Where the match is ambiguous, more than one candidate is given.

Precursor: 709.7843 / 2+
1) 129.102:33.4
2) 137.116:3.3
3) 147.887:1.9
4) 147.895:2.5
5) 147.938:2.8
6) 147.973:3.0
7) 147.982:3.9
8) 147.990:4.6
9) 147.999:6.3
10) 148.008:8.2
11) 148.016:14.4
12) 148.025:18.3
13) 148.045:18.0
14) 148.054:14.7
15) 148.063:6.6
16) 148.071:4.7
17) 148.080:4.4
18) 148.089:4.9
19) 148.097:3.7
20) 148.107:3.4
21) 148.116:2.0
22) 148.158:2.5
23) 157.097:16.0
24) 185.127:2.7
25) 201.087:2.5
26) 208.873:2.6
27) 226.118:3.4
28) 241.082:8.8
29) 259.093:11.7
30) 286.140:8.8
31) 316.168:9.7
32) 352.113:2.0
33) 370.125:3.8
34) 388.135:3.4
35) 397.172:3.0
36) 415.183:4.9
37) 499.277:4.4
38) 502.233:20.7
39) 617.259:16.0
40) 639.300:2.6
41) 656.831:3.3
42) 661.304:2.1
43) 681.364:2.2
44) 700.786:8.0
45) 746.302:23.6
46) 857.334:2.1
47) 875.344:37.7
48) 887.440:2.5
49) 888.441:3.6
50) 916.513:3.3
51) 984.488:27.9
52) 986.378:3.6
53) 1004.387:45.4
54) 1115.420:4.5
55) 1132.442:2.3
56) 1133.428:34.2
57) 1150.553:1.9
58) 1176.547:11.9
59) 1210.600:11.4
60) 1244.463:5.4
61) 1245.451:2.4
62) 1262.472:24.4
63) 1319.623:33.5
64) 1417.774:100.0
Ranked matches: {"GVEEEEEDGEMR[+10.0083]": 0.99}
Mods: a heavy SILAC label on R12
Elemental formula: C48[13C]6H85N11[15N]4O27S
Theoretical neutral mass: 1417.5543 Da
Cleavages seen: 9 of 11
Protein: Small nuclear ribonucleoprotein F (SNRPF, P62306)
Position in protein: 74-85
Observed mass: 1417.554 Da
Peak assignments:
  129.102 a2
  157.097 b2
  185.127 y1
  241.082 internal-EE-H2O
  259.093 internal-EE
  286.140 b3
  316.168 y2
  370.125 internal-EEE-H2O
  388.135 internal-EEE
  397.172 b4-H2O
  415.183 b4
  502.233 y4
  617.259 y5
  700.786 precursor-H2O^2
  746.302 y6
  857.334 y7-H2O
  875.344 y7
  986.378 y8-H2O
  1004.387 y8
  1115.420 y9-H2O
  1133.428 y9
  1244.463 y10-H2O
  1245.451 y10-NH3
  1262.472 y10

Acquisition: Organism(s): Homo sapiens. Conditions of this sample: strain: Jurkat T cells with heavy-labelled Raji B cells; material: PD-1-OST affinity-purified complexes from cell lysate; extract: Strep-Tactin affinity purification. The sample was digested using trypsin. Instrument: Orbitrap Fusion Lumos. These are deconvoluted peaks, so an ion of higher charge, the precursor included, can appear at its 1+ m/z.